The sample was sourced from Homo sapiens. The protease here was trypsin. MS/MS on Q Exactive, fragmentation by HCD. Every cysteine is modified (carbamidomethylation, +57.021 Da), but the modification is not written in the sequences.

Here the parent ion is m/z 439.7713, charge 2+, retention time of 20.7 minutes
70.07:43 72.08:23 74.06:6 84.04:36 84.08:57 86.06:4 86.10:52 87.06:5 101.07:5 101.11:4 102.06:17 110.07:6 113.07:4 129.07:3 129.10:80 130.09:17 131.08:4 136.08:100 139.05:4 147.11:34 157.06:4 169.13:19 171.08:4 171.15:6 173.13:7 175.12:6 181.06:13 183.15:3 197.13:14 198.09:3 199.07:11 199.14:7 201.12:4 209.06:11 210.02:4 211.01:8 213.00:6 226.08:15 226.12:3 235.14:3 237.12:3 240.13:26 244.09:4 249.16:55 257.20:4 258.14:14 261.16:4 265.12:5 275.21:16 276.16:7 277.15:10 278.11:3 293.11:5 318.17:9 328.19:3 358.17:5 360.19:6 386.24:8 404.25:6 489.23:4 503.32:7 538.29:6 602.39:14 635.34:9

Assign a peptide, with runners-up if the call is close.
YIVVEKK
Probability: 0.99

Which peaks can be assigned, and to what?
147.11: y1
275.21: y2
404.25: y3
503.32: y4
602.39: y5
277.15: b2
129.10: y1-H2O
130.09: y1-NH3
257.20: y2-H2O
386.24: y3-H2O
249.16: a2
328.19: internal-VVE
72.08: imm V
84.04: imm E-H2O
84.08: imm K-NH3
86.10: imm L/I
101.11: imm K
102.06: imm E
136.08: imm Y

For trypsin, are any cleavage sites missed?
1 altogether: after K6.

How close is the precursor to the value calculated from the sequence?
That is an error of +0.8 ppm, since the calculated m/z is 439.7709.